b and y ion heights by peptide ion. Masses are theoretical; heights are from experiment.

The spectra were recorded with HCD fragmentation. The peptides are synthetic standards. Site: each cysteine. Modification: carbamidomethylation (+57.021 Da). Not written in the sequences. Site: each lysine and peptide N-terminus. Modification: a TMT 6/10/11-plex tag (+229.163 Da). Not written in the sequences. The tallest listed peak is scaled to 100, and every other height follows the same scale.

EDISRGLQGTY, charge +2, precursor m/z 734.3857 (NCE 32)
182.081 26 y1
283.129 13 y2
359.213 28 b1
415.732 21 b5++
444.243 10 b6++
468.209 5 y4
474.240 100 b2
500.785 11 b7++
564.814 33 b8++
587.324 33 b3
593.325 26 b9++
674.356 16 b4
794.416 7 y7
830.457 8 b5
881.448 25 y8
994.532 95 y9
1000.562 8 b7
1109.559 34 y10
1128.621 10 b8

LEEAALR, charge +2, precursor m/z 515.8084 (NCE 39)
175.119 100 y1
288.203 6 y2
343.254 19 b1
359.240 4 y3
430.277 36 y4
472.297 21 b2
559.320 22 y5
601.339 45 b3
672.377 72 b4
688.362 21 y6
743.414 86 b5
856.498 20 b6

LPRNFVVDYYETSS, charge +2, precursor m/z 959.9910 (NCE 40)
106.050 3 y1
193.082 10 y2
294.130 2 y3
343.254 22 b1
528.332 6 b7++
585.845 100 b8++
596.408 2 b3
667.377 11 b9++
710.451 2 b4
748.909 3 b10++
813.430 3 b11++
857.519 3 b5
956.588 3 b6
1055.656 2 b7
1170.683 21 b8
1333.747 2 b9

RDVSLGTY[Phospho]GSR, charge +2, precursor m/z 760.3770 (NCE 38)
175.119 100 y1
262.151 9 y2
319.172 14 y3
386.271 50 b1
429.256 4 b6++
479.780 6 b7++
501.298 63 b2
562.202 8 y4
600.367 18 b3
601.294 9 b8++
629.805 7 b9++
663.250 6 y5
673.321 16 b10++
687.399 14 b4
720.271 27 y6
800.483 14 b5
833.355 13 y7
857.504 5 b6
920.387 30 y8
1019.456 44 y9
1134.483 28 y10
1345.635 10 b10